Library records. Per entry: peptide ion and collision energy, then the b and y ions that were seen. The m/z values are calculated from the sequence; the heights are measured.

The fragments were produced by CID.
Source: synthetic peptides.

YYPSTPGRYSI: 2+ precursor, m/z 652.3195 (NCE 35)
(219.1339;2) y2+
(327.1339;74) b2+
(346.6899;6) y6++
(382.1973;4) y3+
(397.2138;5) y7++
(424.1867;14) b3+
(440.7298;1) y8++
(489.2562;999) y9++
(511.2187;6) b4+
(538.2984;3) y4+
(543.2562;2) b9++
(570.7878;21) y10++
(586.7722;27) b10++
(595.3198;13) y5+
(612.2664;50) b5+
(692.3726;171) y6+
(709.3192;1) b6+
(766.3406;1) b7+
(793.4203;32) y7+
(880.4523;21) y8+
(922.4418;6) b8+
(977.5051;264) y9+
(1085.5051;4) b9+
(1140.5684;1) y10+
(1172.5371;1) b10+

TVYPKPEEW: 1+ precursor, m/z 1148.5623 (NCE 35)
(334.1397;9) y2+
(364.1867;3) b3+
(461.2395;14) b4+
(560.2351;488) y4+
(589.3344;21) b5+
(686.3872;28) b6+
(688.3301;126) y5+
(785.3828;999) y6+
(815.4298;39) b7+
(944.4724;104) b8+
(948.4462;485) y7+
(1047.5145;17) y8+

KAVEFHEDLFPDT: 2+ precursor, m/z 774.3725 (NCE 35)
(235.0925;18) y2+
(299.2078;40) b3+
(332.1452;530) y3+
(421.2138;21) b7++
(428.2504;31) b4+
(478.7273;40) b8++
(479.2137;171) y4+
(487.2167;6) y8++
(535.2693;63) b9++
(575.3188;56) b5+
(592.2977;39) y5+
(608.8035;131) b10++
(625.2722;97) y10++
(657.3299;252) b11++
(674.8064;87) y11++
(707.3246;171) y6+
(710.3250;117) y12++
(712.3777;171) b6+
(714.8433;165) b12++
(836.3672;44) y7+
(841.4203;100) b7+
(956.4472;65) b8+
(973.4261;95) y8+
(1069.5312;215) b9+
(1120.4945;64) y9+
(1216.5997;999) b10+
(1249.5371;57) y10+
(1313.6525;8) b11+
(1348.6056;21) y11+
(1419.6427;19) y12+